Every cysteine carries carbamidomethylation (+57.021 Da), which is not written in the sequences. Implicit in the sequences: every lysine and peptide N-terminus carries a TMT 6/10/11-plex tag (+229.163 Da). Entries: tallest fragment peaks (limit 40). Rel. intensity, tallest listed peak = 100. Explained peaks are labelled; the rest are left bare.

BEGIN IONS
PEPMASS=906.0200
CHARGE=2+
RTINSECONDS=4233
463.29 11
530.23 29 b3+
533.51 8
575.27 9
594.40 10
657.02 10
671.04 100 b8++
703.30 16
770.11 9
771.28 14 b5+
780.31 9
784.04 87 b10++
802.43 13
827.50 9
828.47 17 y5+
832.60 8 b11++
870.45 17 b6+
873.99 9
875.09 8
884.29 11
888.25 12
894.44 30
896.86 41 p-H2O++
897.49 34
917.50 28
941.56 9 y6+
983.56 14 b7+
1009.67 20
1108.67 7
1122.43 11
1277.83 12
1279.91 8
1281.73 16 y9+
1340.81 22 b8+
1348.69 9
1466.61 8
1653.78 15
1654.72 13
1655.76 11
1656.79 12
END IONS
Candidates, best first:
* NADLQVLKPEPE: confident
Elemental formula: C75[13C]8H137N17[15N]2O25
Theoretical neutral mass: 1810.0242 Da
Matched intensity: 51%
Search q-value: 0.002
Protein match: Polymeric immunoglobulin receptor (PIGR, P01833)
Position in protein: 232-243
Cleavage: one end was not made by the enzyme
Order taken from the database: N1-D3, L4-Q5, P9-E10

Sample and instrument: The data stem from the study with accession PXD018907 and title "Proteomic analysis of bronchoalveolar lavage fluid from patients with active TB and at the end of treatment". The sample was prepared from Homo sapiens. Conditions of this sample: material: bronchoalveolar lavage fluid supernatant; mixed groups: active TB pretreatment and end of treatment in one TMT set; extract: albumin and IgG depleted, C18 StageTip fractionated peptides; fraction: fraction 3. Proteins were subjected to digestion with trypsin. Acquisition details: instrument Orbitrap Fusion Lumos, fragmentation CID. Fragments were measured at unit resolution, so match them within 0.5 m/z.